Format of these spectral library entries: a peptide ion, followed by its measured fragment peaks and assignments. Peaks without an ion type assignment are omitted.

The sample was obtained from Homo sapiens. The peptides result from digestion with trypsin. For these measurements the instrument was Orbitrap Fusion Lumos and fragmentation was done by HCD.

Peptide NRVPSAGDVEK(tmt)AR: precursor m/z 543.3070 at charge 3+
158.092 3 y1-17
175.119 18 y1
229.128 4 y2-17
230.170 31 whole tag
254.124 28 b2-17
271.151 19 b2
302.211 12 y3^2
342.225 4 a3
353.194 7 b3-17
370.221 10 b3
399.196 4 b8^2
416.266 100 y5^2
428.178 7 PSAGD internal
487.309 4 EK(tmt) internal
537.304 11 precursor-18^3
537.634 35 precursor-17^3
554.303 4 b5
581.325 10 y9^2
586.387 6 y3-17
620.842 3 y10-18^2
625.342 4 b6
629.852 81 y10^2
679.385 26 y11^2
682.367 5 b7
691.883 12 b11^2
715.428 7 y4-17
780.368 6 b8-17
797.390 65 b8
896.461 4 b9
997.511 3 a10
1025.496 4 b10
1161.642 3 y9
Confidence: 99%

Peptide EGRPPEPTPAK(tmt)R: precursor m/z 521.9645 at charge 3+
112.087 4 imm(R-17)
171.113 4 PT-28 internal
175.119 15 y1
199.107 5 PT internal
214.130 3 GR internal
227.102 4 PE internal
230.170 9 whole tag
315.177 9 a3
324.155 8 PPE internal
326.147 3 b3-17
342.224 12 y4-17^2
343.173 43 b3
350.737 15 y4^2
407.910 25 y9^3
422.215 5 b4-18
440.781 6 y6-18^2
449.787 100 y6^2
478.952 27 y11^3
505.306 3 y7-18^2
514.309 6 y7^2
515.351 4 y2-17
515.961 29 precursor-18^3
537.276 4 b5
562.834 47 y8^2
586.387 4 y3-17
602.354 4 y9-18^2
602.848 6 y9-17^2
611.361 82 y9^2
638.325 19 a6
648.310 8 b6-18
666.320 54 b6
683.439 19 y4-17
695.381 16 b11^2
700.465 9 y4
836.425 4 a8
846.409 4 b8-18
864.420 6 b8
898.564 11 y6
1124.659 5 y8
Confidence: 99%

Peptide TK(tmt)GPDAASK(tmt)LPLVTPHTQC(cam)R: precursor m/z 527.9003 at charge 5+
110.071 9 imm(H)
155.082 7 GP internal
159.077 6 AS internal
175.119 6 y1
183.149 33 LP-28 internal
185.092 5 PD-28 internal
211.144 31 LP internal
213.087 19 PD internal
230.170 85 whole tag
235.119 13 PH internal
270.109 25 GPD internal
284.125 7 PDA internal
310.213 13 PLV internal
342.156 11 y5-18^2
351.162 24 y5^2
355.706 12 b5-18^2
390.683 9 y6-18^2
391.225 12 b6-18^2
399.688 29 y6^2
411.260 6 PLVT internal
415.287 19 K(tmt)G internal
427.287 15 SK(tmt)-18 internal
431.319 8 a2
441.304 6 b2-18
445.298 20 SK(tmt) internal
450.212 6 y7^2
459.313 65 b2
463.209 7 y3
471.351 6 K(tmt)L internal
488.340 6 a3
498.324 17 b3-18
516.334 56 b3
558.381 20 SK(tmt)L internal
564.255 33 y4
587.372 11 AASK(tmt) internal
604.813 14 y10^2
605.317 17 y10^2 13C
627.364 8 K(tmt)GPD internal
629.417 13 ASK(tmt)L internal
701.314 19 y5
780.356 5 y6-18
781.347 8 y6-17
798.366 100 y6
899.413 38 y7
998.480 27 y8
1111.565 11 y9
1208.614 25 y10
Confidence: 99%